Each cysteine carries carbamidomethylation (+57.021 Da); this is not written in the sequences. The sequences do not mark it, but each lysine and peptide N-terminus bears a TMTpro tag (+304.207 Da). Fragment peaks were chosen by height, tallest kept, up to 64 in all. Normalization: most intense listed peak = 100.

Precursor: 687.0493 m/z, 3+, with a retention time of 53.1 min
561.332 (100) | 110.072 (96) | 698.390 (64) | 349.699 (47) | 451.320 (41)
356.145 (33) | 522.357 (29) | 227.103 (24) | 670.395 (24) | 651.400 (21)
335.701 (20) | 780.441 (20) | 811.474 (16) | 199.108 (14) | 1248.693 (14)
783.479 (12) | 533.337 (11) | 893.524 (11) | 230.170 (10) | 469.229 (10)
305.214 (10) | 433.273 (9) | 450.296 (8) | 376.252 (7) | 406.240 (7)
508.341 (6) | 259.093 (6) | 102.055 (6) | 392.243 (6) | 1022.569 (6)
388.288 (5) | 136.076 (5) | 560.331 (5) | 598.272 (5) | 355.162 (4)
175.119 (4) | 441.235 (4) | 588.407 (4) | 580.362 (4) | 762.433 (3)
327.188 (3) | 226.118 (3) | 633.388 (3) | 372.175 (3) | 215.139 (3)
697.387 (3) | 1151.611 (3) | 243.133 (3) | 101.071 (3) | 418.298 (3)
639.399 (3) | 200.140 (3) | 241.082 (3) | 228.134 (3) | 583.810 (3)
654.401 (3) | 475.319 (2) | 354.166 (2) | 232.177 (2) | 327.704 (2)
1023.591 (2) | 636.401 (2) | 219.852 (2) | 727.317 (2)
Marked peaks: 451.320: y1 +K, 522.357: y2 +A, 651.400: y3 +E, 780.441: y4 +E, 893.524: y5 +L, 1022.569: y6 +E, 1151.611: y7 +E, 376.252: b1 +A, 433.273: b2 +G, 561.332: b3 +Q, 698.390: b4 +H, 349.699: b4²⁺, 811.474: b5 +I, 406.240: b5²⁺, 583.810: b8²⁺ +PEE, 633.388: y3-H2O, 762.433: y4-H2O, 533.337: a3, 670.395: a4, 783.479: a5, 199.108: int. PE-CO, 215.139: int. EL-CO, 227.103: int. PE, 241.082: int. EE-H2O, 243.133: int. EL, 259.093: int. EE, 354.166: int. EEL-H2O, 356.145: int. PEE, 372.175: int. EEL, 469.229: int. IPEE, 598.272: int. PEELE, 727.317: int. PEELEE, 101.071: imm. Q, 102.055: imm. E, 110.072: imm. H, 305.214: whole tag
Ranking: {"AGQHIPEELEEAK": "99%"}
PTMs: only the fixed ones
Elemental formula: C78[13C]14H149N19[15N]4O29
Theoretical neutral mass: 2058.1243 Da
Intensity explained: 83%
From protein: Oleosin 5 (At3g01570, Q9SS98)
Taxon: Arabidopsis thaliana

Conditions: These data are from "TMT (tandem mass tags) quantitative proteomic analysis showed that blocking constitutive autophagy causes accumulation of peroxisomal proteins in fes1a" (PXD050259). This sample is of Arabidopsis thaliana origin. Proteins were proteolysed with trypsin. Spectra from Q Exactive HF, fragmentation method HCD.